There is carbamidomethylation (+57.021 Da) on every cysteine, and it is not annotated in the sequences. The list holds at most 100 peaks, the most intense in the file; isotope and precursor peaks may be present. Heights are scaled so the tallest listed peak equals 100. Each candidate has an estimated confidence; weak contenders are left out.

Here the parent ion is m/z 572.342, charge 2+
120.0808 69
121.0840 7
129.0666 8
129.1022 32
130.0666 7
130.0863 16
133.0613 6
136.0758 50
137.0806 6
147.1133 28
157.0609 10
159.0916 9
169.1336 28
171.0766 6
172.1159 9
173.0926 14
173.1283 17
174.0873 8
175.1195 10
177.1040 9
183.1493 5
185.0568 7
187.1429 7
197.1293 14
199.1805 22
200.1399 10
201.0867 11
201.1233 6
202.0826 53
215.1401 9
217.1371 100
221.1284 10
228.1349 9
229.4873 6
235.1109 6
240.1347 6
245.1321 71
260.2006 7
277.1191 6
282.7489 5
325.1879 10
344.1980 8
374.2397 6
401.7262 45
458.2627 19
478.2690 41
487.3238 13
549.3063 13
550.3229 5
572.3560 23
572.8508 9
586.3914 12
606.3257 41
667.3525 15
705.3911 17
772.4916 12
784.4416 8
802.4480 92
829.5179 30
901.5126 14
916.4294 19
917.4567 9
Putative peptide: SNLGSVVLNLK
ID confidence: 0.99
Could also be: none
Mods: none; Formula: C50H90N14O16; Share of listed intensity explained: 19%; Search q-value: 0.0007; Observed mass: 1142.669 Da
Labelled peaks: y1 147.1133, y2 260.2006, y3 374.2397, y4 487.3238, y5 586.3914, y7 772.4916, y8 829.5179, b2 202.0826, y1-18 129.1022, y1-17 130.0863, b2-17 185.0568, a2 174.0873

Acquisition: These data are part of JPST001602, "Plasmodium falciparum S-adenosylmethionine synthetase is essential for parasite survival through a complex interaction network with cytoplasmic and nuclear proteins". Recorded for this sample: organism: Plasmodium falciparum; strain: NF54; extract: streptavidin pull-down of biotinylated proteins; method: nanoLC-MS/MS Orbitrap Exploris 480 DDA positive mode. The peptides come from proteins digested with trypsin. The method of fragmentation was HCD.